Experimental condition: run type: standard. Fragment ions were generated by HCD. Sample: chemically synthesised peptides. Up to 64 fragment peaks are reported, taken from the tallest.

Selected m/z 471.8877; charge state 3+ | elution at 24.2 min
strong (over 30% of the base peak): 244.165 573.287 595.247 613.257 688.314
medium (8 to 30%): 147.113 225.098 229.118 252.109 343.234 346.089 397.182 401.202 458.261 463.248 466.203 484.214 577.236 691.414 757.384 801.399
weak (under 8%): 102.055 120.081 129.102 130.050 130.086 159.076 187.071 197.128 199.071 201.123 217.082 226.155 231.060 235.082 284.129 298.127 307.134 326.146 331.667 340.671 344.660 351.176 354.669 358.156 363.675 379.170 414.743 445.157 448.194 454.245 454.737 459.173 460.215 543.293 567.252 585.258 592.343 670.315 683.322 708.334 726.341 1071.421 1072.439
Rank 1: SHTASELDDDVPK
Confidence: 0.99
Formula: C58H92N16O25
Calculated monoisotopic mass: 1412.6420 Da
Precursor error: -0.5 ppm
Bond coverage: 11 of 12
Precursor neutral mass: 1412.641 Da
Order taken from the database: S1-H2
Ion assignments:
102.055 E immonium
129.102 y(1)-H2O
130.086 y(1)-NH3
147.113 y(1)
159.076 int. AS
197.128 int. VP
199.071 int. SE-H2O
201.123 int. LD-CO
217.082 int. SE
225.098 b(2)
226.155 y(2)-H2O
229.118 int. LD
231.060 int. DD
244.165 y(2)
298.127 b(6)-H2O 2+
307.134 b(6) 2+
326.146 b(3)
343.234 y(3)
344.660 y(6) 2+
346.089 int. DDD
354.669 b(7)-H2O 2+
363.675 b(7) 2+
379.170 b(4)-H2O
397.182 b(4)
401.202 y(7) 2+
445.157 int. DDDV
458.261 y(4)
459.173 int. LDDD
484.214 b(5)
573.287 y(5)
595.247 b(6)-H2O
613.257 b(6)
688.314 y(6)
708.334 b(7)-H2O
726.341 b(7)
801.399 y(7)
1071.421 b(10)